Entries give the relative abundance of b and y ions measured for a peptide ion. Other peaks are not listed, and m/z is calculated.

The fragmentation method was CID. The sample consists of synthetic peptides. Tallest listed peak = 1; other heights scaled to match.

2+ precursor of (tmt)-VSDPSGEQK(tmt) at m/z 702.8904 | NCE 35
329.239 | 0.07 b1
376.276 | 0.04 y1
416.271 | 0.04 b2
504.334 | 0.08 y2
531.298 | 0.88 b3
628.350 | 0.05 b4
633.377 | 0.01 y3
690.398 | 0.03 y4
715.382 | 0.01 b5
777.430 | 0.02 y5
874.483 | 1.00 y6
901.446 | 0.07 b7
989.510 | 0.02 y7
1029.505 | 0.03 b8
1076.542 | 0.08 y8

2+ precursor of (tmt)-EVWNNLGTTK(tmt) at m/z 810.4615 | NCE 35
359.213 | 0.71 b1
374.742 | 0.01 y5²⁺
376.276 | 0.34 y1
458.281 | 0.67 b2
477.323 | 0.34 y2
578.371 | 0.22 y3
635.393 | 1.00 y4
644.361 | 0.43 b3
748.477 | 0.48 y5
758.403 | 0.45 b4
862.520 | 0.50 y6
872.446 | 0.57 b5
976.562 | 0.68 y7
985.530 | 0.66 b6
1042.552 | 0.21 b7
1143.600 | 0.17 b8
1162.642 | 1.00 y8
1244.647 | 0.23 b9
1261.710 | 0.53 y9

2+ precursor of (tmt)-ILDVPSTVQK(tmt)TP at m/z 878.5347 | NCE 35
343.254 | 0.10 b1
456.338 | 0.08 b2
571.365 | 1.00 b3
574.376 | 0.04 y3
670.434 | 0.42 b4
702.435 | 0.07 y4
767.486 | 0.01 b5
770.479 | 0.38 b10²⁺
801.503 | 0.04 y5
821.003 | 0.62 b11²⁺
854.518 | 0.01 b6
902.551 | 0.02 y6
955.566 | 0.03 b7
989.583 | 0.04 y7
1054.635 | 0.03 b8
1086.636 | 0.63 y8
1182.693 | 0.04 b9
1185.704 | 0.45 y9
1300.731 | 0.08 y10
1413.815 | 0.09 y11

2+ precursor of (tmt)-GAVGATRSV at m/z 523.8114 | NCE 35
205.118 | 0.07 y2
287.192 | 0.07 b1
358.229 | 0.19 b2
421.756 | 1.00 b7²⁺
457.297 | 0.37 b3
462.267 | 0.04 y4
465.272 | 0.37 b8²⁺
514.319 | 0.52 b4
585.356 | 0.37 b5
590.326 | 0.26 y6
686.403 | 0.26 b6
689.394 | 0.15 y7
760.431 | 0.07 y8

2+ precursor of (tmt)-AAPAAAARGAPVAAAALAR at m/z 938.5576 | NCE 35
301.207 | 0.13 b1
359.240 | 0.03 y3
372.244 | 0.26 b2
430.277 | 0.02 y4
469.297 | 0.03 b3
483.788 | 0.01 b9²⁺
501.314 | 0.02 y5
519.306 | 0.02 b10²⁺
540.334 | 0.09 b4
562.338 | 0.01 y12²⁺
567.833 | 0.01 b11²⁺
572.352 | 0.03 y6
597.857 | 0.02 y13²⁺
611.371 | 0.11 b5
617.367 | 0.04 b12²⁺
633.375 | 0.02 y14²⁺
643.389 | 0.04 y7
652.885 | 0.07 b13²⁺
668.894 | 0.03 y15²⁺
682.409 | 0.13 b6
688.404 | 0.18 b14²⁺
704.413 | 0.02 y16²⁺
723.923 | 0.48 b15²⁺
742.457 | 0.02 y8
752.939 | 0.14 y17²⁺
753.446 | 0.14 b7
759.441 | 1.00 b16²⁺
788.458 | 0.06 y18²⁺
815.983 | 0.46 b17²⁺
839.510 | 0.19 y9
851.502 | 0.42 b18²⁺
909.547 | 0.22 b8
910.547 | 0.14 y10
966.568 | 0.04 b9
967.568 | 0.36 y11
1037.605 | 0.10 b10
1123.669 | 0.03 y12
1134.658 | 0.03 b11
1194.707 | 0.02 y13
1233.727 | 0.04 b12
1265.744 | 0.01 y14
1304.764 | 0.05 b13
1336.781 | 0.01 y15
1375.801 | 0.05 b14
1446.838 | 0.06 b15
1504.871 | 0.04 y17
1517.875 | 0.07 b16
1575.908 | 0.01 y18
1630.959 | 0.06 b17
1701.996 | 0.38 b18

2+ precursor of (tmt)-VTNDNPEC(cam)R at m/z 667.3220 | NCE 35
329.239 | 0.21 b1
335.150 | 0.72 y2
430.286 | 0.07 b2
503.206 | 0.07 y8²⁺
544.329 | 0.15 b3
561.245 | 0.23 y4
675.288 | 1.00 y5
773.399 | 0.39 b5
790.315 | 0.03 y6
904.358 | 0.08 y7
999.494 | 0.74 b7
1005.405 | 0.38 y8
1159.525 | 0.13 b8

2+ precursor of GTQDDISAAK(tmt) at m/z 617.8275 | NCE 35
376.276 | 0.71 y1
402.162 | 0.05 b4
447.313 | 0.90 y2
474.764 | 0.01 y7²⁺
517.189 | 0.09 b5
518.350 | 0.43 y3
538.793 | 0.17 y8²⁺
589.317 | 0.04 y9²⁺
605.382 | 1.00 y4
630.273 | 0.37 b6
717.305 | 0.17 b7
718.466 | 0.22 y5
788.342 | 0.33 b8
833.493 | 0.06 y6
859.379 | 0.31 b9
948.520 | 0.07 y7